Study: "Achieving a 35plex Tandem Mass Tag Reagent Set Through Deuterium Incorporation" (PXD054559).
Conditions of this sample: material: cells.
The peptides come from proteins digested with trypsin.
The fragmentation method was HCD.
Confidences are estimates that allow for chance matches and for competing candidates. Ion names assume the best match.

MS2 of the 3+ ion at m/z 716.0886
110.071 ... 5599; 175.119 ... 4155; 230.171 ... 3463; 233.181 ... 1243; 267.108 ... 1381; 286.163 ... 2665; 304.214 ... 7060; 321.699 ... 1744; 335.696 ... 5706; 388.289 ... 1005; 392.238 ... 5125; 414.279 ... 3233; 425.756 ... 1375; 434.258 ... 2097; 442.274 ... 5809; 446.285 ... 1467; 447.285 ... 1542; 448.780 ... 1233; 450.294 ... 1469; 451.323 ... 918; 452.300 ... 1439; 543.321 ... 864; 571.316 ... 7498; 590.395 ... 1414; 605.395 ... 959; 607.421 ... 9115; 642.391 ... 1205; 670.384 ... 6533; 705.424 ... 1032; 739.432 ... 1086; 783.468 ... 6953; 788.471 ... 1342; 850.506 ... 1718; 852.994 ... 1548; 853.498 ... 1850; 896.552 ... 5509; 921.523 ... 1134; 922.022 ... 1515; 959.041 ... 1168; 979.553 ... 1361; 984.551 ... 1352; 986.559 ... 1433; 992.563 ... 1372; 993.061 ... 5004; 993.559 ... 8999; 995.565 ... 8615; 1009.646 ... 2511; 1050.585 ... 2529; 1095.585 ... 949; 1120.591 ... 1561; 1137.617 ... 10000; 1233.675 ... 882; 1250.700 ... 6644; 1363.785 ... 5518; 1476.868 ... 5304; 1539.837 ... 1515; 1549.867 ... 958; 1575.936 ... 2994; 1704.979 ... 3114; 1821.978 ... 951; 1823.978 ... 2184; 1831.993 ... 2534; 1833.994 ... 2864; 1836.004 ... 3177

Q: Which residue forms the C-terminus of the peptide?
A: R, arginine.

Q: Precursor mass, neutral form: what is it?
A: 2145.244 Da, obtained as 3 × (m/z − 1.00728).

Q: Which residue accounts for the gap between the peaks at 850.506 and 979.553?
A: The gap amounts to 129.047; the matching residue is glutamate (E) at residue mass 129.043.

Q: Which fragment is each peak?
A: y1+ 175.119, y2+ 607.421, y2++ 304.214, y4+ 850.506, y4++ 425.756, y5+ 979.553, y6+ 1050.585, y7+ 1137.617, y8+ 1250.700, y9+ 1363.785, y10+ 1476.868, y11+ 1575.936, y11++ 788.471, y12+ 1704.979, y12++ 852.994, b1+ 442.274, b2+ 571.316, b2++ 286.163, b3+ 670.384, b3++ 335.696, b4+ 783.468, b4++ 392.238, b5+ 896.552, b5++ 448.780, b6+ 1009.646, b11+ 1539.837, y2-NH3+ 590.395, y3-NH3+ 705.424, y7-NH3+ 1120.591, y8-NH3+ 1233.675, a1+ 414.279, a2+ 543.321, a3+ 642.391, H immonium 110.071, y12++ isotope 853.498

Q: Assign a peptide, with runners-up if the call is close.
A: [TMTpro]-HEVLLISAEQDK[TMTpro]R
Confidence: 99%
Other possibilities: none in contention

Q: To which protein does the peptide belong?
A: Vigilin (HDLBP, Q00341), residues 210 to 222.

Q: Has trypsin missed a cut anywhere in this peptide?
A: Yes; the enzyme missed 1, after K12.

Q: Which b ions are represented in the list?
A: b1, b2, b3, b4, b5, b6 and b11.